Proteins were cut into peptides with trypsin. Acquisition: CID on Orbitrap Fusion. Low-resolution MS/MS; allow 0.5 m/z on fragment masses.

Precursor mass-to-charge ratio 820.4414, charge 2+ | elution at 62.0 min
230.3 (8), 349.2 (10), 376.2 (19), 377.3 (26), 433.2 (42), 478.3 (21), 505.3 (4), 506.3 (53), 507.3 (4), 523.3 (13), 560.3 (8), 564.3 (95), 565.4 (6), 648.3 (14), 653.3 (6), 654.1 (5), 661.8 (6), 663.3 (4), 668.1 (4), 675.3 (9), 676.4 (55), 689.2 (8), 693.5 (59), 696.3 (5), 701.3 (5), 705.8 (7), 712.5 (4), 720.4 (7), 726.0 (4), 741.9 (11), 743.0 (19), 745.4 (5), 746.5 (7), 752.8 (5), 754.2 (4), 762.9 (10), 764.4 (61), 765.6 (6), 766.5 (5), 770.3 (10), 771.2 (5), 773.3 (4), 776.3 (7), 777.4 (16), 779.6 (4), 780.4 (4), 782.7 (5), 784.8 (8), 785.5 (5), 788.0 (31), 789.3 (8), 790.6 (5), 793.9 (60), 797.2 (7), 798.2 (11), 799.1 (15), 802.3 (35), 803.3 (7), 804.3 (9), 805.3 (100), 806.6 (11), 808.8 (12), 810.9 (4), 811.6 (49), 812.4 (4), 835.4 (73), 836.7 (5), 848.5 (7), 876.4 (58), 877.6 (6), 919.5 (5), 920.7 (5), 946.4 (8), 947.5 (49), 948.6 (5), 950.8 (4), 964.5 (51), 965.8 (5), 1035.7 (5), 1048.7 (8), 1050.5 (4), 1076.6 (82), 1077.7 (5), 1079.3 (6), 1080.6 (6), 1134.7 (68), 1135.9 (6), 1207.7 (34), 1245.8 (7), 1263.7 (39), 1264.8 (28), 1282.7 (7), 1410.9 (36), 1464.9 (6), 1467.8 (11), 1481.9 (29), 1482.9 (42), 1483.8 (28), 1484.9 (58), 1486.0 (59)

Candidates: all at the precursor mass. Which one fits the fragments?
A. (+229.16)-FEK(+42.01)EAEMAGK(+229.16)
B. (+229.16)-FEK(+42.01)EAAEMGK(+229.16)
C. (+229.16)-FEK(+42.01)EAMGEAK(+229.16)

B - (+229.16)-FEK(+42.01)EAAEMGK(+229.16).

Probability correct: 0.99
What each peak is: {"349.2": "a_1", "376.2": "y_1", "377.3": "b_1", "433.2": "y_2", "478.3": "a_2", "506.3": "b_2", "507.3": "b_2 13C", "564.3": "y_3", "565.4": "y_3 13C", "648.3": "a_3", "676.4": "b_3", "693.5": "y_4", "746.5": "y_5-H2O", "764.4": "y_5", "777.4": "a_4", "805.3": "b_4", "811.6": "prec-H2O++", "835.4": "y_6", "848.5": "a_5", "876.4": "b_5", "877.6": "b_5 13C", "919.5": "a_6", "947.5": "b_6", "948.6": "b_6 13C", "964.5": "y_7", "1076.6": "b_7", "1077.7": "b_7 13C", "1134.7": "y_8", "1207.7": "b_8", "1263.7": "y_9", "1264.8": "y_9 13C"}